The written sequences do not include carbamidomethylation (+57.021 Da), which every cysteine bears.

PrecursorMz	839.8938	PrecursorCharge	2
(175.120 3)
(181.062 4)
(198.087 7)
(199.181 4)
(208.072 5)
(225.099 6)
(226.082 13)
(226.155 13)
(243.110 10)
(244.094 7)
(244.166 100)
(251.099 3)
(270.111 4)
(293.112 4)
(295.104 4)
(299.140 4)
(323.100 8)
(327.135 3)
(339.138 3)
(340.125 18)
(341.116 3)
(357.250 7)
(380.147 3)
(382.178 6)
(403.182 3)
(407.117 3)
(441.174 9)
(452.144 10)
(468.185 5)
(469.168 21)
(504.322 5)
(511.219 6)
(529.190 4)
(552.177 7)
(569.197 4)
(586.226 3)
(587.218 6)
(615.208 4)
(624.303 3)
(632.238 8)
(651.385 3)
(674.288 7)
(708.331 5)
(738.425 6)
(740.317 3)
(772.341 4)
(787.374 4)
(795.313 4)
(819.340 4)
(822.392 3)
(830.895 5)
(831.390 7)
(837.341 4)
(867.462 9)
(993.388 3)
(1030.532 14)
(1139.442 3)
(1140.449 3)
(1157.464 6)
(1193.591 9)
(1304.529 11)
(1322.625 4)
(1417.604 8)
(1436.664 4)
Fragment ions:
y2	244.166
y3	357.250
y4	504.322
y5	651.385
y6	738.425
y7	867.462
y8	1030.532
y9	1193.591
y10	1322.625
y11	1436.664
b2	243.110
y2-H2O	226.155
b2-H2O	225.099
b2-NH3	226.082
b3-H2O	339.138
b3-NH3	340.125
b4-H2O	468.185
b4-NH3	469.168
b5-NH3	632.238
b9-H2O	1157.464
b10-H2O	1304.529
b11-H2O	1417.604
precursor-H2O²⁺	830.895
precursor-NH3²⁺	831.390
NE internal	244.094
EY internal	293.112
YY-CO internal	299.140
YY internal	327.135
YES internal	380.147
SFF internal	382.178
ESFF internal	511.219
Likeliest peptide: QNNEYYESFFIPK (prob. 99%)
Monoisotopic mass: 1677.7675 Da | Intensity explained: 69% | Backbone bonds with an ion: 10 of 12 | Precursor neutral mass: 1677.773 Da | Stretches of unproven order: Q1-N2, P12-K13

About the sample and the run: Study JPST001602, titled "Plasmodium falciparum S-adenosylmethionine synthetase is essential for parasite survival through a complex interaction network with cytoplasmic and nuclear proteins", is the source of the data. The sample: organism: Plasmodium falciparum; strain: NF54; extract: streptavidin pull-down of biotinylated proteins; method: nanoLC-MS/MS Orbitrap Exploris 480 DDA positive mode. Enzyme used for proteolysis: trypsin. Ions fragmented via HCD.